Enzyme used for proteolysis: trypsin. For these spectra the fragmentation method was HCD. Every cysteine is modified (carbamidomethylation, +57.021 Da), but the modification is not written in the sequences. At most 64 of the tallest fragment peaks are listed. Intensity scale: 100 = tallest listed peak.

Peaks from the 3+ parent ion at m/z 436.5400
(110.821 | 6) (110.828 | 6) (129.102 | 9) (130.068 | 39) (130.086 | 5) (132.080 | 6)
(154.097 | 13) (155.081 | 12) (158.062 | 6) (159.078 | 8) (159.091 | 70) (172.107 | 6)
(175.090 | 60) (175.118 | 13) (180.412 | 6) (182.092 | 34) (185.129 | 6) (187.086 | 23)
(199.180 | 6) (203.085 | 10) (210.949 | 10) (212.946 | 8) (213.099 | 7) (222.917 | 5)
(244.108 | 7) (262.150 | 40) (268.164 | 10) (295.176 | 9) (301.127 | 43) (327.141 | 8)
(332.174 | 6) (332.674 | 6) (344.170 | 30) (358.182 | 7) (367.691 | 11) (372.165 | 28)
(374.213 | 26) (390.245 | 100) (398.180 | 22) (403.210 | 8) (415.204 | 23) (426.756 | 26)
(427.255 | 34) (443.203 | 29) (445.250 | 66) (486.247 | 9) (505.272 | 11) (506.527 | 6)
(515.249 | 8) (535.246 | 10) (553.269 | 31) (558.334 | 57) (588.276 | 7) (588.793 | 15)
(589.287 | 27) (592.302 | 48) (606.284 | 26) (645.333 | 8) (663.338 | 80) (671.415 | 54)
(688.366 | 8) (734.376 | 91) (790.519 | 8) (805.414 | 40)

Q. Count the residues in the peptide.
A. Residues: 13.

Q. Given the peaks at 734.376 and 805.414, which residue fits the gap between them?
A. The match is alanine (A): gap 71.038, residue mass 71.037.

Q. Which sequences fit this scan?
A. MAGGWAAASDSRK, high

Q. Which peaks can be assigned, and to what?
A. 390.25: y3 | 734.38: y7 | 663.34: y6 | 159.09: immonium W | 175.09: a2 | 592.30: y5 | 301.13: int(GGW) | 805.41: y8 | 553.27: y11^2 | 372.17: int(AGGW) | 588.79: y12^2 | 505.27: y4 | 367.69: y7^2 | 203.09: b2 | 129.10: y1-H2O | 403.21: y8^2 | 645.33: y6-H2O | 244.11: int(GW) | 332.17: y6^2 | 130.09: y1-NH3

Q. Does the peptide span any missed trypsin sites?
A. Missed cleavage count: 1; located after R12.